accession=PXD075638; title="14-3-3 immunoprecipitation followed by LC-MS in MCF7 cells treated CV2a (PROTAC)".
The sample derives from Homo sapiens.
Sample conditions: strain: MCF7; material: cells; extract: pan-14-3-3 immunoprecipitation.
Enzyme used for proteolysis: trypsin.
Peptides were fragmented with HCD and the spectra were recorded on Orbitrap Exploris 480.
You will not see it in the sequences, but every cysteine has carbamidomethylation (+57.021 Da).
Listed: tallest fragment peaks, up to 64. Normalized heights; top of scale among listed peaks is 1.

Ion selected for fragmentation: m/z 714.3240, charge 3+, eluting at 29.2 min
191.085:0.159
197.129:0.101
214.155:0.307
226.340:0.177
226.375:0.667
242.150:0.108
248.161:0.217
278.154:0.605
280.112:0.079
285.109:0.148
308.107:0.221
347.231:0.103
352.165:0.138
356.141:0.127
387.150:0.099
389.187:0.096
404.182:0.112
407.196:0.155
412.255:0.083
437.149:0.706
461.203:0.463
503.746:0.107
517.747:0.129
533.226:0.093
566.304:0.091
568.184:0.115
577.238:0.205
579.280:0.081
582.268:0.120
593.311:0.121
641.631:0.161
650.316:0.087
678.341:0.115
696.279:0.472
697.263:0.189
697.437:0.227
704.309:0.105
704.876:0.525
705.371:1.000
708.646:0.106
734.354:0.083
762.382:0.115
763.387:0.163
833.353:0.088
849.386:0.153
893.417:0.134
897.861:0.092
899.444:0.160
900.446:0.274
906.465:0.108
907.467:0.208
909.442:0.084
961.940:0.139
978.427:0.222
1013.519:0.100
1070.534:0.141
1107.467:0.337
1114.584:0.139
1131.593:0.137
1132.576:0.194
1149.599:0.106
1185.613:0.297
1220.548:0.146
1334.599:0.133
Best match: SMHNVTHNLEEDEEEVTK
Estimated probability: 90%
Precursor error: +5.7 ppm
Intensity explained: 26%
Backbone bonds with an ion: 11 of 17
Species: Homo sapiens
Neutral mass: 2139.950 Da
Order not fixed by the main ion series: S1-M2, N4-H7, T17-K18
Peaks accounted for: 191.09 (a(2)); 248.16 (y(2)); 347.23 (y(3)); 356.14 (b(3)); 404.18 (b(7)^2+); 461.20 (b(8)^2+); 517.75 (b(9)^2+); 582.27 (b(10)^2+); 641.63 (y(16)^3+); 704.31 (b(12)^2+); 708.65 (precursor-NH3^3+); 734.35 (y(6)); 833.35 (b(14)^2+); 849.39 (y(7)); 893.42 (y(15)^2+); 897.86 (b(15)^2+); 961.94 (y(16)^2+); 978.43 (y(8)); 1107.47 (y(9)); 1220.55 (y(10)); 1334.60 (y(11))